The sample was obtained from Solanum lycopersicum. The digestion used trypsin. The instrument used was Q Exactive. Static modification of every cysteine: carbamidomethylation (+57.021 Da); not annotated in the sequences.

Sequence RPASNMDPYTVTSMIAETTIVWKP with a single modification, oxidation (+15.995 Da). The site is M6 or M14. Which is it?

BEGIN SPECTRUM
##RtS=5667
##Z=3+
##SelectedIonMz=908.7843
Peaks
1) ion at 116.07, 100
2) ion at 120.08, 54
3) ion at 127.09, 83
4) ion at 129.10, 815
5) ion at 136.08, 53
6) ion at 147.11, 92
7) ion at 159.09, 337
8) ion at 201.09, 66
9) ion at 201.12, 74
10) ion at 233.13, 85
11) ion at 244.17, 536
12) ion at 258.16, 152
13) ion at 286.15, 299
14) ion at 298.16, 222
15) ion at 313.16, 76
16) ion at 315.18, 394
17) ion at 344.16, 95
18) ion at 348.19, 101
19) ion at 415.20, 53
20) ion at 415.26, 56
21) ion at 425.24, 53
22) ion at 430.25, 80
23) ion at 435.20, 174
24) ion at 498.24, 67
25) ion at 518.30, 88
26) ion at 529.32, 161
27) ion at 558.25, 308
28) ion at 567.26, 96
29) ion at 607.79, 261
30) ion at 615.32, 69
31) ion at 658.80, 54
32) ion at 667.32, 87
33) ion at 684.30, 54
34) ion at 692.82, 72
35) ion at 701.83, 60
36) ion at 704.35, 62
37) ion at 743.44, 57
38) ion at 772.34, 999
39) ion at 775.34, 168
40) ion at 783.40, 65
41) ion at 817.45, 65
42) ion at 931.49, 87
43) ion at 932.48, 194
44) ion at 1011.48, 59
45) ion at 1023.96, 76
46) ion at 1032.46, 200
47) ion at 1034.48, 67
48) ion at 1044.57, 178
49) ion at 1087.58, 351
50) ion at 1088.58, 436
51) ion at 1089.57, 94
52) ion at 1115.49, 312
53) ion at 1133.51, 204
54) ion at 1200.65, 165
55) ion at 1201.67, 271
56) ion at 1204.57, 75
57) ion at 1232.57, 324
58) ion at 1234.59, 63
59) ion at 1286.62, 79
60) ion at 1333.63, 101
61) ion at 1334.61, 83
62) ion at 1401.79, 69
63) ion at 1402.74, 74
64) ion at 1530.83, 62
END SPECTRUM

Fits M14, not M6: b7 at 772.34, b9 at 1032.46 and b10 at 1133.51. The site is M14: RPASNMDPYTVTSM[+15.9949]IAETTIVWKP.

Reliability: 0.99
What each peak is:
| m/z | ion |
|---|---|
| 116.07 | y1 |
| 244.17 | y2 |
| 430.25 | y3 |
| 529.32 | y4 |
| 743.44 | y6 |
| 1044.57 | y9 |
| 772.34 | b7 |
| 435.20 | b8(2+) |
| 1032.46 | b9 |
| 1133.51 | b10 |
| 567.26 | b10(2+) |
| 1232.57 | b11 |
| 1333.63 | b12 |
| 667.32 | b12(2+) |
| 1115.49 | b10-H2O |
| 558.25 | b10-H2O(2+) |
| 607.79 | b11-H2O(2+) |
| 658.80 | b12-NH3(2+) |
| 701.83 | b13-H2O(2+) |
| 775.34 | b14-H2O(2+) |
| 1204.57 | a11 |
| 201.09 | int AE |
| 201.12 | int TV |
| 258.16 | int VW-CO |
| 286.15 | int VW |
| 315.18 | int WK |
| 415.26 | int TTIV |
| 136.08 | imm. Y |
| 159.09 | imm. W |